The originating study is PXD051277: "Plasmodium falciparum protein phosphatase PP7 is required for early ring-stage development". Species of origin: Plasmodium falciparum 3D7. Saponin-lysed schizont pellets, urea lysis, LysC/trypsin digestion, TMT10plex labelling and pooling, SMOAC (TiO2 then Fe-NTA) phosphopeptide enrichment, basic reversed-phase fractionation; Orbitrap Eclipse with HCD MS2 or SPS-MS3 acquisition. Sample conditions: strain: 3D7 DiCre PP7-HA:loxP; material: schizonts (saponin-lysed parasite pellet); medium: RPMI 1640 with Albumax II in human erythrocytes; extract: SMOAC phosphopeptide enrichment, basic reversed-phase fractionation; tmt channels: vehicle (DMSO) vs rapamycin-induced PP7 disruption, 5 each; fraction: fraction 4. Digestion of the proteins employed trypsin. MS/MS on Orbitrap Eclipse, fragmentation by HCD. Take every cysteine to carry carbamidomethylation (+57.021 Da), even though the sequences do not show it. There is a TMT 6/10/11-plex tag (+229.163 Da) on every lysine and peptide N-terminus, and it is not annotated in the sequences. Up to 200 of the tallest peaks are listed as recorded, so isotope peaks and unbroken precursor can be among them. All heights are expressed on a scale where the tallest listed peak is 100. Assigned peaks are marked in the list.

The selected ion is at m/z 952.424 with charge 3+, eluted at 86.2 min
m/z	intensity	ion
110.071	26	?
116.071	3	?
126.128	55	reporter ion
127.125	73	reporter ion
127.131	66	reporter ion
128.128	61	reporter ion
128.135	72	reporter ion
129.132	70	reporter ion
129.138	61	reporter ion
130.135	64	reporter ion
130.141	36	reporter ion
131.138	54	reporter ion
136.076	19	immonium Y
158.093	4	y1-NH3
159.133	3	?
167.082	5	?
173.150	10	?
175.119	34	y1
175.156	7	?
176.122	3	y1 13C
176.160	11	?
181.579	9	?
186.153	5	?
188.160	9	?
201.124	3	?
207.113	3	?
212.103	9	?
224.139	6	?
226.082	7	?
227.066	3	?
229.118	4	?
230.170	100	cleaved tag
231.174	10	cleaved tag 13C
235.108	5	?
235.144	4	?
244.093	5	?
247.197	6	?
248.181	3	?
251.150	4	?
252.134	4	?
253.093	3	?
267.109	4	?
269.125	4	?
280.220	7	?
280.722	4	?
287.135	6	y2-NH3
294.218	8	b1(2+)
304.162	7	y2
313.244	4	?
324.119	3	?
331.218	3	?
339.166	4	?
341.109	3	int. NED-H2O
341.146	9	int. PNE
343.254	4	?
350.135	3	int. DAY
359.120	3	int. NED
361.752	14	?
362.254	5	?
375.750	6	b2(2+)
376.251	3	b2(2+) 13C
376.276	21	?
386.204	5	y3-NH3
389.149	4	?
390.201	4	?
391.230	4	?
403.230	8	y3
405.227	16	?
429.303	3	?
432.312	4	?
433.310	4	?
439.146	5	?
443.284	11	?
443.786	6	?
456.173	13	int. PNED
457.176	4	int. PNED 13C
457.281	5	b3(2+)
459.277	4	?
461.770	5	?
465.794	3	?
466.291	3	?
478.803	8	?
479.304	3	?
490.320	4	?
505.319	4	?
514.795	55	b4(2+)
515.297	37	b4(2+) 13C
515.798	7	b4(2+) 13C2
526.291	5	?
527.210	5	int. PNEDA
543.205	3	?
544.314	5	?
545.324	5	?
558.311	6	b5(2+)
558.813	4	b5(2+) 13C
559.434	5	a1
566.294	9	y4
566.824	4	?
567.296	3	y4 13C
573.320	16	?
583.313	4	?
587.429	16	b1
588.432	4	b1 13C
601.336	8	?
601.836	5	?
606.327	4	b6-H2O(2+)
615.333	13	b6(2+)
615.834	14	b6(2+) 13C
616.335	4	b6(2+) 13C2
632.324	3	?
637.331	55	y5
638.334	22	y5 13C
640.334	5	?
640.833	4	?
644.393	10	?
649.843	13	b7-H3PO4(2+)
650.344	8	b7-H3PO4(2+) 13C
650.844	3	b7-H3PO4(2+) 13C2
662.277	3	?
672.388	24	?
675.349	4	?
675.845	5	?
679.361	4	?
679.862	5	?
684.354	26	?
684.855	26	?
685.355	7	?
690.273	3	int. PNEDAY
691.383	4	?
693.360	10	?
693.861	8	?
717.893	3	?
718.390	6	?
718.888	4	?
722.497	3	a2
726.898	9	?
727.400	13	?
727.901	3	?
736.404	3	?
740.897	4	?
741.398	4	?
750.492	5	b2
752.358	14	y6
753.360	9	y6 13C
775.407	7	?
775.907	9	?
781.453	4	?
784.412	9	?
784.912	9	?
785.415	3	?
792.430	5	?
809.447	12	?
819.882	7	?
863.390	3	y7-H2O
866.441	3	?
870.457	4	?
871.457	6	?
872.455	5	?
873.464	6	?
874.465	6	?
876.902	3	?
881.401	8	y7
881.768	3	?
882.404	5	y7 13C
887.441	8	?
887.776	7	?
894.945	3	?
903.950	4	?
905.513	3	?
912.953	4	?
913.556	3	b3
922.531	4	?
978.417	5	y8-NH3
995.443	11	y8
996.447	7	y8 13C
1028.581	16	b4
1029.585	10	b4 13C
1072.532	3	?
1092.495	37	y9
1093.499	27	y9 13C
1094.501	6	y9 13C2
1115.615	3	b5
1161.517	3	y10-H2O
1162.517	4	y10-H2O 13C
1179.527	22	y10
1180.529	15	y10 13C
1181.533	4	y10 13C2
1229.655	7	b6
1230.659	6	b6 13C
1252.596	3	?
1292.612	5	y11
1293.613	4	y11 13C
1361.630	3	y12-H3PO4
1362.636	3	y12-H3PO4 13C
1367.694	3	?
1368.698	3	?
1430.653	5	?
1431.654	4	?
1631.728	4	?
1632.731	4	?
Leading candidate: KYYDSNS[Phospho]S[Phospho]ISPNEDAYVER
Confidence: probable
Other contenders: KYYDSNS[Phospho]SIS[Phospho]PNEDAYVER - outside chance
Mods: phosphorylation on S7 and phosphorylation on S8 | Elemental formula: C112[13C]8H183N27[15N]2O47P2 | Calculated monoisotopic mass: 2854.2505 Da | Bonds covered: 17 of 18 | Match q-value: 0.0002 | Protein: Ubiquitin-like protein, putative (PF3D7_0922100, Q8I2T2) | Species: Plasmodium falciparum | Residues the ladder does not order: none